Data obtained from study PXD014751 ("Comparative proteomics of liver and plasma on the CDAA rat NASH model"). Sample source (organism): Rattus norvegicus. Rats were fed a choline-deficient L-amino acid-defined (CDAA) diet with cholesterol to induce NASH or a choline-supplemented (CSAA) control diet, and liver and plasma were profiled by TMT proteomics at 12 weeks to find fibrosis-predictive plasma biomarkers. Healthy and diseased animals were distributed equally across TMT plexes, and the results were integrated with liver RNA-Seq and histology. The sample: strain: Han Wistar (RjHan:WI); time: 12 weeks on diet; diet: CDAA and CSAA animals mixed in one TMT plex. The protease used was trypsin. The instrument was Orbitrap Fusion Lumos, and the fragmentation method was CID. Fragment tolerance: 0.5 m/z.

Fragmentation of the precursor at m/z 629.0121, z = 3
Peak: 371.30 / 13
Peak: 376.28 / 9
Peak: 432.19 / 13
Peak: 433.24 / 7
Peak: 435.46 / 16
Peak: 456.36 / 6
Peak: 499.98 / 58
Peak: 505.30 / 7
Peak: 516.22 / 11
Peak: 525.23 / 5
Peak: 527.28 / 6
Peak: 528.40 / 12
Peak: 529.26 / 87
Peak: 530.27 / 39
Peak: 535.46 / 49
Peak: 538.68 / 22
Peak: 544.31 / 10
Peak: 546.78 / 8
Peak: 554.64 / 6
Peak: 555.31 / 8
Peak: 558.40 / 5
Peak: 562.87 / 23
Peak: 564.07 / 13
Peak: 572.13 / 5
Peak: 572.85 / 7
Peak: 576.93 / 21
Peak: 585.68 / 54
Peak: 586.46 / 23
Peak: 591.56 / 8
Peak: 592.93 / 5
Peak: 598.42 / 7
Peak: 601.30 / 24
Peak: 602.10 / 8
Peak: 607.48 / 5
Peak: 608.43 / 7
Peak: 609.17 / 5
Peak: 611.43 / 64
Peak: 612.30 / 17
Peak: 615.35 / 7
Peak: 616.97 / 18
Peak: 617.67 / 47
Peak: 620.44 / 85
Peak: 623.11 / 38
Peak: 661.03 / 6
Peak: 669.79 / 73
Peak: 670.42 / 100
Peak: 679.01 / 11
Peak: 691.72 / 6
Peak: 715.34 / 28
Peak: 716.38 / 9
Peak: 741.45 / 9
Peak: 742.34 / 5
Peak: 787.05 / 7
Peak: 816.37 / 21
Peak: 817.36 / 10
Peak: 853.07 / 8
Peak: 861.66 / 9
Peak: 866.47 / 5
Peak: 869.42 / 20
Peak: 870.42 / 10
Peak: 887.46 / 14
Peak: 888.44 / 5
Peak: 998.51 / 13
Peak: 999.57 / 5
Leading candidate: (tmt)-IIVDAQEATSVPHIY (prob. 0.99)
Theoretical neutral mass: 1884.0196 Da; Mass error: -2.7 ppm; Protein: Thioredoxin reductase 2, mitochondrial (Txnrd2, Q9Z0J5); Position in protein: 343-357; Organism: Rattus norvegicus; Neutral mass: 1884.014 Da; Peptide ends: one end was not made by the enzyme; Residues whose order the peaks leave open: I1-I2, Q6-E7, S10-V11, H13-Y15
Peak assignments: 432.19 [y(3)]; 456.36 [b(2)]; 499.98 [b(7) 2+]; 529.26 [y(4)]; 530.27 [y(4) 13C]; 535.46 [b(8) 2+]; 555.31 [b(3)]; 572.85 [y(10) 2+]; 576.93 [b(9)-H2O 2+]; 585.68 [b(9) 2+]; 608.43 [y(11) 2+]; 620.44 [b(10)-H2O 2+]; 623.11 [precursor-H2O 3+]; 669.79 [b(11)-H2O 2+]; 670.42 [b(4)]; 679.01 [b(11) 2+]; 715.34 [y(6)]; 716.38 [y(6) 13C]; 741.45 [b(5)]; 742.34 [b(5) 13C]; 816.37 [y(7)]; 817.36 [y(7) 13C]; 869.42 [b(6) or y(8)-H2O]; 887.46 [y(8)]; 888.44 [y(8) 13C]; 998.51 [b(7)]; 999.57 [b(7) 13C]